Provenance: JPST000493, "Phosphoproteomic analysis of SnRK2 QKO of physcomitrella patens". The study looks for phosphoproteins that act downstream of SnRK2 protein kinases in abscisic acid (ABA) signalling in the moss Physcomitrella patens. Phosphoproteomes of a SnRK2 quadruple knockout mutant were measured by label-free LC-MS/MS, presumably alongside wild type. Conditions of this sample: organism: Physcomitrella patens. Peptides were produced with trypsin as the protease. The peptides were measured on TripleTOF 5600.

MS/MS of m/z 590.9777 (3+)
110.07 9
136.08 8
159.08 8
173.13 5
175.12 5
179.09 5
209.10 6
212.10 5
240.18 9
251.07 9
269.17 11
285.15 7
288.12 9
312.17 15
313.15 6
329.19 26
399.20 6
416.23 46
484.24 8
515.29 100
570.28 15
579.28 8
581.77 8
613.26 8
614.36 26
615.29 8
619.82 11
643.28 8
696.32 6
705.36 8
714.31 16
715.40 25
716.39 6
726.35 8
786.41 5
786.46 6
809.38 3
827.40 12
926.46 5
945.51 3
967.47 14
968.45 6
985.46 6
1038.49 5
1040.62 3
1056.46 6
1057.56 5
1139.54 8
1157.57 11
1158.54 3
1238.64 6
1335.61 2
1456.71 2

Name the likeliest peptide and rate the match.
TGEFAHAIGTATVVSPGR
How sure: 99%

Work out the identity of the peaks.
515.29: y(5)
416.23: y(4)
329.19: y(3)
614.36: y(6)
715.40: y(7)
714.31: b(7)
312.17: y(3)-NH3
570.28: b(12)-H2O²⁺
967.47: b(10)-H2O
827.40: b(8)
619.82: b(13)-H2O²⁺
1157.57: b(12)
110.07: Imm-H
288.12: b(3)
579.28: b(12)²⁺
643.28: b(6)
159.08: b(2)
484.24: b(10)-H2O²⁺
1139.54: b(12)-H2O
786.46: y(8)
399.20: y(4)-NH3
696.32: b(7)-H2O
209.10: internal-AH
985.46: b(10)
1238.64: b(13)-H2O
175.12: y(1)
1038.49: b(11)-H2O
809.38: b(8)-H2O